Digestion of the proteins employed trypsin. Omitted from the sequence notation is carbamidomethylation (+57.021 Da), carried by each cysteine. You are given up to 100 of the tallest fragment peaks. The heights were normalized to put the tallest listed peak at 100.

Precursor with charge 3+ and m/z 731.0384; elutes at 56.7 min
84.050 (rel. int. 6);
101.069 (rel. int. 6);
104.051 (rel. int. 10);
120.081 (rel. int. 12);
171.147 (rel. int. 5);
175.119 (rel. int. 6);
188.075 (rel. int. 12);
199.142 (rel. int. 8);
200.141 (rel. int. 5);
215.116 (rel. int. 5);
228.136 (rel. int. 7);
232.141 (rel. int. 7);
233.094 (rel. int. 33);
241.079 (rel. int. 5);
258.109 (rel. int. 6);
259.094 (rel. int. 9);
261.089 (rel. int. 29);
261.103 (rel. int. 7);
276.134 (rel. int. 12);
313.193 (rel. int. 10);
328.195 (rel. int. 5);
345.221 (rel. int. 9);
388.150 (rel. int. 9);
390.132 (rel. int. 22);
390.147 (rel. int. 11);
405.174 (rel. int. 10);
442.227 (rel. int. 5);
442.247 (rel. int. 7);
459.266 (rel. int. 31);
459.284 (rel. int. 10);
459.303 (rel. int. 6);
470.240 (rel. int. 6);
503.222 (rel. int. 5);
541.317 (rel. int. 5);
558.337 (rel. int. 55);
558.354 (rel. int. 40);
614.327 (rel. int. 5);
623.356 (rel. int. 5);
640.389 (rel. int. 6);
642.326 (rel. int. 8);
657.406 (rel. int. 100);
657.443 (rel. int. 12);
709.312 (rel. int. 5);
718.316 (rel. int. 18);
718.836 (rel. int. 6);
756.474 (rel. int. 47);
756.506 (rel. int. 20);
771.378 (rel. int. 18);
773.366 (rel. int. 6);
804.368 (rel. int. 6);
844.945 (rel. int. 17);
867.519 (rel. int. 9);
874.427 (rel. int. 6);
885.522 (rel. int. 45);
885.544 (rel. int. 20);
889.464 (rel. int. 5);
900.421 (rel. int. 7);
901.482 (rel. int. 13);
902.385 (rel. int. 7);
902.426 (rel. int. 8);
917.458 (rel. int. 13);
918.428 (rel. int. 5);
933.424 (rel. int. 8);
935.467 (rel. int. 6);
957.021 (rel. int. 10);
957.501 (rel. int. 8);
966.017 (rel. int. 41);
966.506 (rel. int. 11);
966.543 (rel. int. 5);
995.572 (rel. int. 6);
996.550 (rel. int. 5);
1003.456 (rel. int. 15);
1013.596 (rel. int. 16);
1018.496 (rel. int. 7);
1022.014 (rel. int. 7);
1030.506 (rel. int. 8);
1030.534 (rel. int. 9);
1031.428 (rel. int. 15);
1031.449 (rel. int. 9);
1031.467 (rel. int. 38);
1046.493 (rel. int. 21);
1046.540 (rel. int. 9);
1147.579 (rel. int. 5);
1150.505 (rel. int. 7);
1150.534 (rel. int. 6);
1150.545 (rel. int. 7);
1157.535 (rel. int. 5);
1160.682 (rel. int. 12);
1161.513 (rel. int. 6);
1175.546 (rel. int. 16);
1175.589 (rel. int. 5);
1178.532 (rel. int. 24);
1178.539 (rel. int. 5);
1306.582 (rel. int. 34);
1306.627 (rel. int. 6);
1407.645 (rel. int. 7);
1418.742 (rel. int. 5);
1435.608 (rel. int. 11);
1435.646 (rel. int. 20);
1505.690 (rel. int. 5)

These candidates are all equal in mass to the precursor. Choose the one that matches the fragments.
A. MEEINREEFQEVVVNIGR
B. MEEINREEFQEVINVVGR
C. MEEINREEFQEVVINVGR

MEEINREEFQEVVVNIGR (A). Compare the matched b and y ions: 22 for A, 19 for B and 20 for C.

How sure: 99%
Interpreted peaks: 104.051 = immonium M, 120.081 = immonium F, 175.119 = y1+, 200.141 = internal IN-CO, 215.116 = y2-NH3+, 228.136 = internal IN, 232.141 = y2+, 233.094 = a2+, 258.109 = internal QE, 259.094 = internal EE, 261.089 = b2+, 276.134 = internal FQ, 328.195 = y3-NH3+, 345.221 = y3+, 390.132 = b3+, 442.247 = y4-NH3+, 459.266 = y4+, 503.222 = b4+, 541.317 = y5-NH3+, 558.337 = y5+, 640.389 = y6-NH3+, 657.406 = y6+, 709.312 = b11-H2O++, 718.316 = b11++, 756.474 = y7+, 773.366 = b6+, 844.945 = y14++, 867.519 = y8-H2O+, 885.522 = y8+, 901.482 = y15++, 957.501 = y16-NH3++, 966.017 = y16++, 995.572 = y9-H2O+, 996.550 = y9-NH3+, 1003.456 = a8+, 1022.014 = y17-NH3++, 1030.534 = y17++, 1031.449 = b8+, 1178.532 = b9+, 1306.582 = b10+, 1418.742 = y12+, 1435.608 = b11+